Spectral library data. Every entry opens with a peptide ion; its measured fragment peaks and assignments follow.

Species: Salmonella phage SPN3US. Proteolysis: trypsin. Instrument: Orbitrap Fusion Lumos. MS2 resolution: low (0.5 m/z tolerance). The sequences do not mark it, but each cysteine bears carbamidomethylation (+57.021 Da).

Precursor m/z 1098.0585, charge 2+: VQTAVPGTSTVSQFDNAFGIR
117.19 | 96
171.17 | 83
173.06 | 232
175.21 | 126 [y1]
211.19 | 161 [b2-NH3]
212.17 | 123
227.17 | 138
228.09 | 781 [b2]
229.20 | 109
230.11 | 170
254.23 | 103
256.24 | 118
272.15 | 560
273.10 | 90
282.17 | 103
283.13 | 119
285.22 | 72
301.06 | 176 [a3]
311.16 | 586 [b3-H2O]
312.20 | 149
325.25 | 96
327.21 | 94 [y3-H2O]
329.20 | 463 [b3]
330.20 | 97
337.26 | 76
343.13 | 130
345.15 | 111 [y3]
353.25 | 76
354.17 | 96
355.17 | 211
356.15 | 151
365.13 | 109
371.19 | 263
372.21 | 167
382.16 | 1000 [b4-H2O]
383.13 | 491
384.12 | 110
400.19 | 922 [b4]
401.17 | 232 [b4 iso1]
408.17 | 70
410.14 | 97
426.13 | 128
453.24 | 116
454.21 | 122
471.21 | 199 [a5]
481.21 | 271 [b5-H2O]
482.27 | 124
492.32 | 91 [y4]
499.21 | 255 [b5]
500.28 | 80 [b5 iso1]
525.26 | 122
563.29 | 77 [y5]
677.30 | 528 [y6]
678.30 | 265 [y6 iso1]
792.28 | 102 [y7]
840.45 | 118
849.35 | 701 [y16++]
898.85 | 106
939.37 | 123 [y8]
940.43 | 118
1154.42 | 217 [y10]
1155.41 | 288
1696.60 | 144
1697.59 | 397
Assignment confidence: secure

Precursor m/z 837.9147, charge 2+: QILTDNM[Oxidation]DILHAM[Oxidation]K
101.04 | 78 [a1]
110.11 | 123 [immonium H]
120.04 | 102
129.24 | 212
130.16 | 97
136.12 | 106
147.15 | 151 [y1]
152.06 | 76
169.15 | 123
175.07 | 110
187.15 | 95
196.13 | 244
197.15 | 404
199.21 | 115
213.45 | 95
214.18 | 1000 [a2]
215.16 | 78
219.17 | 224
224.19 | 215 [b2-H2O]
225.18 | 75
227.17 | 74
242.13 | 500 [b2]
247.19 | 80
294.21 | 204 [y2]
301.18 | 136
337.33 | 141
338.23 | 156 [b3-NH3]
355.20 | 224 [b3]
356.19 | 85
365.17 | 292 [y3]
411.29 | 76
438.22 | 199 [b4-H2O]
439.27 | 138
502.22 | 386 [y4]
510.35 | 102
551.29 | 170
553.39 | 108
569.65 | 96
596.88 | 79
615.26 | 338 [y5]
628.93 | 163
660.75 | 131 [y11++]
664.48 | 89
685.46 | 104 [b6]
728.35 | 134 [y6]
765.01 | 180 [b13++ or y13-H2O++]
779.39 | 111
788.29 | 84
797.13 | 321
815.33 | 78 [b7-NH3]
819.26 | 90
820.27 | 118
829.02 | 207 [precursor-H2O++]
843.40 | 114 [y7]
926.44 | 94
1040.51 | 149
1069.41 | 84
1091.48 | 104
1104.44 | 92 [y9]
1155.48 | 133 [b10-H2O]
1192.54 | 89
1256.51 | 85
1320.58 | 77 [y11]
1369.59 | 104
Assignment confidence: secure

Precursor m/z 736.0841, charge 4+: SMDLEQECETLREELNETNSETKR
102.05 | 99
120.13 | 93
128.99 | 129
143.07 | 1000
147.14 | 78
170.06 | 81
175.20 | 195 [y1]
185.15 | 87
187.25 | 96
191.07 | 941 [a2]
201.24 | 591
219.14 | 409 [b2]
229.18 | 272
233.21 | 75
240.13 | 125
243.15 | 78
244.04 | 97
247.18 | 101
258.13 | 81
259.16 | 87
334.13 | 741 [b3]
335.13 | 154
358.16 | 98
369.30 | 109
387.26 | 85 [y3-NH3]
404.27 | 98 [y3]
418.78 | 119
441.30 | 82
447.15 | 127 [b4]
500.21 | 111
540.06 | 78 [y9++]
620.50 | 181 [y5]
672.58 | 103
693.01 | 74
698.27 | 83
718.26 | 105
727.15 | 94
741.21 | 92
746.84 | 180 [b12++ or y18+++]
771.61 | 99
777.02 | 126
783.46 | 201
784.13 | 232
789.46 | 160
804.19 | 88
820.88 | 164
826.47 | 170
832.67 | 194 [y20+++]
835.32 | 223 [y7]
836.34 | 88 [y7 iso1]
851.31 | 87
860.22 | 92 [y14++]
870.31 | 112 [y21+++]
902.70 | 96
903.59 | 120
910.78 | 86 [y15++]
965.78 | 91
966.73 | 107
975.22 | 103 [y16++]
1011.19 | 91
1046.54 | 124
1055.47 | 305 [y17++]
1078.51 | 218 [y9]
1119.86 | 220 [y18++]
Assignment confidence: secure

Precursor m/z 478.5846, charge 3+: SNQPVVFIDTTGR
110.06 | 173
120.11 | 770 [immonium F]
129.13 | 176
130.17 | 137
136.06 | 154
147.10 | 136
157.21 | 105
169.08 | 195
175.09 | 205 [y1]
183.13 | 178
185.15 | 166
187.18 | 102
197.21 | 197
199.15 | 121
201.15 | 128
202.08 | 128 [b2]
211.25 | 138
215.18 | 96
219.13 | 118
226.19 | 85
232.18 | 86 [y2]
233.25 | 237
235.14 | 111
243.22 | 95
249.37 | 100
261.25 | 94
296.17 | 167
310.28 | 166
312.17 | 88
330.20 | 256 [b3]
332.14 | 91
333.17 | 150 [y3]
347.76 | 115
356.61 | 121
379.11 | 104
407.18 | 103
410.32 | 90
425.28 | 105
427.20 | 105 [b4]
434.24 | 526 [y4]
446.57 | 109
452.43 | 86
457.28 | 91
460.49 | 88
469.39 | 119
470.21 | 101
488.37 | 104
502.34 | 116
509.22 | 104 [b5-NH3]
514.32 | 84
526.29 | 114 [b5]
531.18 | 148
549.23 | 1000 [y5]
550.20 | 186 [y5 iso1]
551.46 | 159 [b10++]
557.31 | 95
608.03 | 249
615.31 | 112
625.32 | 176 [b6]
644.29 | 102
662.30 | 417 [y6]
712.45 | 113
772.43 | 114 [b7]
809.38 | 237 [y7]
Assignment confidence: secure

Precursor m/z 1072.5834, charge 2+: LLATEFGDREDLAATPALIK
112.10 | 141
129.08 | 370 [y1-H2O]
130.15 | 190
147.18 | 573 [y1]
169.12 | 378
171.13 | 257
175.19 | 256
183.10 | 205
184.98 | 187
197.13 | 159
199.22 | 475 [a2]
217.04 | 182
226.10 | 147
227.24 | 349 [b2]
257.09 | 363
260.25 | 538 [y2]
268.12 | 234
270.19 | 297 [a3]
282.12 | 518
298.27 | 179 [b3]
300.24 | 154
325.08 | 157
327.19 | 140
356.12 | 268
357.25 | 439
370.23 | 193
373.29 | 272 [y3]
395.17 | 370
399.19 | 167 [b4]
500.04 | 182
528.15 | 156
541.39 | 1000 [y5]
571.52 | 150 [y11++]
585.25 | 150
587.33 | 141
642.47 | 201 [y6]
675.28 | 159 [b6]
679.00 | 162
693.56 | 140
701.29 | 173
713.55 | 178 [y7]
716.55 | 200 [b13++]
738.47 | 141
752.10 | 157 [b14++]
764.39 | 212
777.33 | 199
779.26 | 180
793.16 | 228
800.12 | 162 [y15-H2O++]
802.31 | 221
829.34 | 161 [b8-H2O]
837.70 | 146
842.12 | 190
844.68 | 218
847.59 | 149 [b8]
872.50 | 149
886.49 | 142 [b17++]
897.45 | 175
901.18 | 212
990.44 | 153
1008.65 | 259
1080.55 | 140
1247.58 | 191 [b11]
1603.67 | 206
Assignment confidence: secure